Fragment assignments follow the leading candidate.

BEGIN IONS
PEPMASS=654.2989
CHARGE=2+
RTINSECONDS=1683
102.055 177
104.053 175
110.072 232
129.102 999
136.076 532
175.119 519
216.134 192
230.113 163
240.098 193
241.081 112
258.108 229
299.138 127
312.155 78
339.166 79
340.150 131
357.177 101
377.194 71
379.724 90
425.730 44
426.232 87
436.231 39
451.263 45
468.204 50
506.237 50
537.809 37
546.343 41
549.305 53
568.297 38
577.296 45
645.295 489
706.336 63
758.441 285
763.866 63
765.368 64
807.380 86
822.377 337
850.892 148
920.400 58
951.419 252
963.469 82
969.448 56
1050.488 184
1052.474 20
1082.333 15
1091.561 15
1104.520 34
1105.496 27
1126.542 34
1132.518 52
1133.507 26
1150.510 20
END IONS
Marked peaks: imm. E 102.055 | imm. M 104.053 | y1 175.119 | a2 230.113 | b2-H2O 240.098 | b2-NH3 241.081 | b2 258.108 | b3-H2O 339.166 | b3-NH3 340.150 | b3 357.177 | y3 377.194 | b4-H2O 468.204 | y4 506.237 | p-H2O^2 645.295 | y8 822.377 | y9 951.419 | y10 1050.488
Suggested sequence: QEVEGASTEAMR
Chance of being right: 99%
Modified residues: none; Calculated monoisotopic mass: 1306.5823 Da; Mass error: +0.7 ppm; Bond coverage: 6 of 11; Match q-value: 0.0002; Taxon: Mus musculus; Measured neutral mass: 1306.583 Da; Residues whose order the peaks leave open: Q1-E2, G5-T8, A10-M11

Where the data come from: Taxonomy: Mus musculus. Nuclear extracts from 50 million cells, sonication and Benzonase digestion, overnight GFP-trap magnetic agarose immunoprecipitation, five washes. Sample details: material: nuclear extract; extract: GFP-trap immunoprecipitate. The protease used was trypsin. Fragmentation: HCD; instrument: Q Exactive HF-X.